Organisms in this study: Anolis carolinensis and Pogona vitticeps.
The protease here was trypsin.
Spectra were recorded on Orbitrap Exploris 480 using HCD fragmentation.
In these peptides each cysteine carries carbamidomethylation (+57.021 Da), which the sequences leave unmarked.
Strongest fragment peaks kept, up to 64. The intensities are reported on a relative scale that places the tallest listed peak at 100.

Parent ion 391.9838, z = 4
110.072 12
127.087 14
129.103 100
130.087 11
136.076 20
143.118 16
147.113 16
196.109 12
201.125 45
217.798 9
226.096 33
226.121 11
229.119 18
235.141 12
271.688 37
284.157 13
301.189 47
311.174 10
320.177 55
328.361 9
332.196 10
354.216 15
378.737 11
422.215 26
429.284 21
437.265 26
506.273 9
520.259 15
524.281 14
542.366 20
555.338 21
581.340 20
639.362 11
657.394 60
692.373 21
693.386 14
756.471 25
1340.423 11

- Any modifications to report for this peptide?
  The answer is no.

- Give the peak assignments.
  147.113 y1+ | 301.189 y3+ | 429.284 y4+ | 542.366 y5+ | 271.688 y5++ | 657.394 y6+ | 756.471 y7+ | 378.737 y7++ | 555.338 y11++ | 229.119 b2+ | 129.103 y1-H2O+ | 130.087 y1-NH3+ | 284.157 y3-NH3+ | 201.125 a2+ | 226.121 internal GPA | 354.216 internal KGPA

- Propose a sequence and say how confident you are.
  1. VEGGLKGPAVDIKGPK (prob. 0.99)

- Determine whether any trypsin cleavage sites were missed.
  2, C-terminal to K6 and K13.

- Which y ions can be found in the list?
  y1, y3, y4, y5, y6, y7 and y11.

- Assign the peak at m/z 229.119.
  m/z 229.119 is labelled b2+, which refers to the first 2 residues (VE), charge 1+.